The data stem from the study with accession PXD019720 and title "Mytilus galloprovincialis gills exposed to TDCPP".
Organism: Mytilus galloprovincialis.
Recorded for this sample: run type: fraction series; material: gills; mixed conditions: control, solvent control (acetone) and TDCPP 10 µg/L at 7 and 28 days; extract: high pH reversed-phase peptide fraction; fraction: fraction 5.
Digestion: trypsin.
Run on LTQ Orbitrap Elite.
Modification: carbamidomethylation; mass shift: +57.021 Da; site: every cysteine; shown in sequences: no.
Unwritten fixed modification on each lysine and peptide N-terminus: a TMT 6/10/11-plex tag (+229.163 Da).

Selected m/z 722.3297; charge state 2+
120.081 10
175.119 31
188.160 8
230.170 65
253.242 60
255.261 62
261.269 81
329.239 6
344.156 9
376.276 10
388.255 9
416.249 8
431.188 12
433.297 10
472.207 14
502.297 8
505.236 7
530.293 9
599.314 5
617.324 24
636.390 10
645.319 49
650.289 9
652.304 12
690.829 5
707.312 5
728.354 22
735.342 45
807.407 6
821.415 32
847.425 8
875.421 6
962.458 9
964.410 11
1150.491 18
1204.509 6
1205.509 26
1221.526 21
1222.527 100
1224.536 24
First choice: WNDM[Oxidation]FSQDR
Confidence: 0.99
Precursor mass error: -0.2 ppm
Backbone bonds with an ion: 6 of 8
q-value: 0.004
Protein match: Mitochondria-eating protein (MGAL_10B062351, A0A8B6E895)
Location: 325-333
Species: Mytilus galloprovincialis
Order not shown by the fragments: S6-D8
Fragment matches:
imm F 120.081
y1 175.119
intact tag 230.170
a1 388.255
b1 416.249
a2 502.297
y4 505.236
b2 530.293
a3 617.324
b3 645.319
y5 652.304
b4-CH4SO 728.354
y6-CH4SO 735.342
b5-CH4SO 875.421
b6-CH4SO 962.458
y8-CH4SO 964.410